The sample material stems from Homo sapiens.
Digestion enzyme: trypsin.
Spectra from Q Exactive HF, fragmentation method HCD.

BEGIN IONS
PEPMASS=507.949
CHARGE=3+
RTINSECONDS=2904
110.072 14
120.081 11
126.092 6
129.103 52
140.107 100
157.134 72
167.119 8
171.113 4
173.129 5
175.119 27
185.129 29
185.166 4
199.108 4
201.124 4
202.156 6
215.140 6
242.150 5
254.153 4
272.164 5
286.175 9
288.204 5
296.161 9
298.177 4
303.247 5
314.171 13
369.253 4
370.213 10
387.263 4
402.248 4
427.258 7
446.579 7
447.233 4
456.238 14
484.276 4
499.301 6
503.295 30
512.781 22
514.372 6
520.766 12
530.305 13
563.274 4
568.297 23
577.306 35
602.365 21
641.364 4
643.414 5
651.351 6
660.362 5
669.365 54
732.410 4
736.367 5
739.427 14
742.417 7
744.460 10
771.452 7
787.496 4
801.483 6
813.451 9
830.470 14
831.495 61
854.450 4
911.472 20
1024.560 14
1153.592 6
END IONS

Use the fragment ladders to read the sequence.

For precursor m/z 507.949 and charge 3+: neutral mass 1520.825 Da.

In the y series, reading runs from the C-terminus and begins at water plus a proton (19.018):
y1 175.119: +156.101 = R
y2 288.204: +113.085 = L/I
y3 402.248: +114.044 = N
y4 503.295: +101.047 = T
y5 602.365: +99.070 = V
y6 739.427: +137.062 = H
y7 854.450: +115.023 = D
y8 911.472: +57.022 = G
y9 1024.560: +113.088 = L/I
y10 1153.592: +129.032 = E
What is left from the last y ion to MH+: 368.24 = a gap that this step does not resolve

Starting from a proton (1.007), the b series reads from the N-terminus:
b2 185.129: +184.122 = a gap that could be A + L/I
b ion 369.253: +184.124 = a gap that could be A + L/I

Reading, N- to C-terminus: (184.122 Da)(184.124 Da)ELGDHVTNLR (unresolved stretches are given as masses). Mass does not tell L from I, so L stands for either.

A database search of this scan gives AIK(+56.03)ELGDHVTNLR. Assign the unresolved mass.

AI weighs 184.121, for the gap of 184.122.
K(+56.03) weighs 184.121, for the gap of 184.124.
Its calculated mass is 1520.831 Da, and the precursor gives 1520.825.

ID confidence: 90%
Peak labels: immonium H = 110.07; a(2) = 157.13; b(2)-H2O = 167.12; LG internal = 171.11; VT-CO internal = 173.13; y(1) = 175.12; b(2) = 185.13; VT internal = 201.12; K(+56.03)E-CO internal = 286.18; y(2) = 288.20; K(+56.03)E-H2O internal = 296.16; K(+56.03)E internal = 314.17; b(3) = 369.25; y(6) 2+ = 370.21; y(3) = 402.25; IK(+56.03)E internal = 427.26; y(11) 3+ = 446.58; y(8)-H2O 2+ = 447.23; y(8) 2+ = 456.24; y(12) 3+ = 484.28; y(4) = 503.30; y(9) 2+ = 512.78; y(10)-H2O 2+ = 568.30; y(10) 2+ = 577.31; y(5) = 602.37; y(11)-H2O 2+ = 660.36; y(11) 2+ = 669.37; y(6) = 739.43; y(7) = 854.45; y(8) = 911.47; y(9) = 1024.56; y(10) = 1153.59